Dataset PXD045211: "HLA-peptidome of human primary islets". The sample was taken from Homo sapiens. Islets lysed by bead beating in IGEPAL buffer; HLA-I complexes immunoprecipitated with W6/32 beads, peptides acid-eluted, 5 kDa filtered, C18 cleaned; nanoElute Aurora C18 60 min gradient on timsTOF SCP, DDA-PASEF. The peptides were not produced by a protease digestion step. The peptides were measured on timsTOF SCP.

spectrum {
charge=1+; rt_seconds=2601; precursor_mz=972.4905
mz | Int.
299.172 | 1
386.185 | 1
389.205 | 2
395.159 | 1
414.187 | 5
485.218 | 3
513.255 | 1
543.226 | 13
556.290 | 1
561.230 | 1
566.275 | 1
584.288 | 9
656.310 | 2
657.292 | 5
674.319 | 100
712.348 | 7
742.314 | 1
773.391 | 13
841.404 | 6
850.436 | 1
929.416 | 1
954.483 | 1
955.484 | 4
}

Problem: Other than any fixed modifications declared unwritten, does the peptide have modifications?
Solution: Negative.

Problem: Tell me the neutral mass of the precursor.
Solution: The calculation (m/z − 1.00728) × 1 returns 971.483 Da.

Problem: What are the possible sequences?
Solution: AQVPGMQEI 99%

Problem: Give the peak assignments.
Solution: 299.172 (b3), 389.205 (y3), 414.187 (PGMQ internal), 543.226 (PGMQE internal), 556.290 (a6), 566.275 (b6-18), 584.288 (b6), 656.310 (y6-18), 657.292 (y6-17), 674.319 (y6), 712.348 (b7), 773.391 (y7), 954.483 (p-18)

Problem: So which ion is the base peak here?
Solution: That peak, m/z 674.319, is y6: the last 6 residues (PGMQEI), charge 1+.

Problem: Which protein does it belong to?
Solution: Mannose-1-phosphate guanylyltransferase regulatory subunit alpha (GMPPA, Q96IJ6), residues 45 to 53.

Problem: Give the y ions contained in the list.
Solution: y3, y6 and y7.